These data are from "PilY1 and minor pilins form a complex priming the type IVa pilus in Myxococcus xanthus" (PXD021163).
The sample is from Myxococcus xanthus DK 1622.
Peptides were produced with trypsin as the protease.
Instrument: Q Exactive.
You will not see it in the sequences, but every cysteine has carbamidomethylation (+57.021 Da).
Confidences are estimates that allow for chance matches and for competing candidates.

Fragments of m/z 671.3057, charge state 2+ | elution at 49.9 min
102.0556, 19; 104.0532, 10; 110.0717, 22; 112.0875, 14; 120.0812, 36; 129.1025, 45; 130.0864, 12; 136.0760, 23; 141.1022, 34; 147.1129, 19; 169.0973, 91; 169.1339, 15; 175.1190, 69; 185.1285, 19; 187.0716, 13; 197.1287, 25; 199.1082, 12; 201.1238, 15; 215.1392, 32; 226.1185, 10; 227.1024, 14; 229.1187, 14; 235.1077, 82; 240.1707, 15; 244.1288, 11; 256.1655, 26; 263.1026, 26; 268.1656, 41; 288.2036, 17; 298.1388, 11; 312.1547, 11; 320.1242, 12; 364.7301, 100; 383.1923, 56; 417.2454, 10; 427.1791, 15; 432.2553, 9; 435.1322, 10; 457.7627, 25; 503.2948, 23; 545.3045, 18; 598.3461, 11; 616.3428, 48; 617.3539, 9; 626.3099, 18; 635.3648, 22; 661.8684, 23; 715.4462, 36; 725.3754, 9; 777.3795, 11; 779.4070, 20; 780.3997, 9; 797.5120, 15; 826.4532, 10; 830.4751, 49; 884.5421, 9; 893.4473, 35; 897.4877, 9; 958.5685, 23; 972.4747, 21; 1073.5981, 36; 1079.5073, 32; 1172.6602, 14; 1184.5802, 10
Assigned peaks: 175.12 is y1 +R, 288.20 is y2 +L, 417.25 is y3 +E, 545.30 is y4 +Q, 616.34 is y5 +A, 779.41 is y6 +Y, 893.45 is y7 +N, 1079.51 is y9 +GE, 263.10 is b2 +DF, 320.12 is b3 +G, 235.11 is a2, 102.06 is imm(E), 112.09 is imm(R-NH3), 120.08 is imm(F), 136.08 is imm(Y)
Putative peptide: DFGENYAQELR, very strong
Mods: none
Calculated monoisotopic mass: 1340.5997 Da
Matched intensity: 29%
Cleavages seen: 9 of 10
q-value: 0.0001
Organism: Myxococcus xanthus
Observed mass: 1340.597 Da
Stretches of unproven order: D1-F2